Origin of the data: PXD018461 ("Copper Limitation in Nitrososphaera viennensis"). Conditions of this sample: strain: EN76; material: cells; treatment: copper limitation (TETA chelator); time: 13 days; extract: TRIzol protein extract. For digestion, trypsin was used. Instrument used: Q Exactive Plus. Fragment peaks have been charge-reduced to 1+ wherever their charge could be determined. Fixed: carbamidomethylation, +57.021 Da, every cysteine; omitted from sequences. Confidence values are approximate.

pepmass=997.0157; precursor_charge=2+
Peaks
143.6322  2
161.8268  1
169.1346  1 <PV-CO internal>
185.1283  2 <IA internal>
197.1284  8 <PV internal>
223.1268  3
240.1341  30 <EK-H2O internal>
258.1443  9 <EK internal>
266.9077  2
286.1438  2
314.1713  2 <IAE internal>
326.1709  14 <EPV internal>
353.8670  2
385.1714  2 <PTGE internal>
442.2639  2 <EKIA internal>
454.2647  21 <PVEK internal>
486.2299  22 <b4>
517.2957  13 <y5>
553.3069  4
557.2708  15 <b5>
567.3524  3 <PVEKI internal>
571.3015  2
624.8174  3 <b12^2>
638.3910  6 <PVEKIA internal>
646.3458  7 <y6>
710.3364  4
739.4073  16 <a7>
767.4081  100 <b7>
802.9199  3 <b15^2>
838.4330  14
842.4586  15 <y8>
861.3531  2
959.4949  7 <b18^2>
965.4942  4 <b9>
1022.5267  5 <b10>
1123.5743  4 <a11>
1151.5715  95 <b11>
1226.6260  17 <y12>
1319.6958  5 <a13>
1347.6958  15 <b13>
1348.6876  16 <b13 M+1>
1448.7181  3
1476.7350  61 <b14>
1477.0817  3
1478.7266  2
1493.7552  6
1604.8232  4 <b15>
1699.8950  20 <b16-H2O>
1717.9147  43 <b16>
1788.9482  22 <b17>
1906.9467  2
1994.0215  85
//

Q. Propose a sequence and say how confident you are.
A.
1. VDRDAPLPTGEPVEKIAEG, 99%

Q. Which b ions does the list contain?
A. b4, b5, b7, b9, b10, b11, b12, b13, b14, b15, b16, b17 and b18.

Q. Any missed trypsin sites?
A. Total missed: 2 (after R3 and K15).

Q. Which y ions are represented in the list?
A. y5, y6, y8 and y12.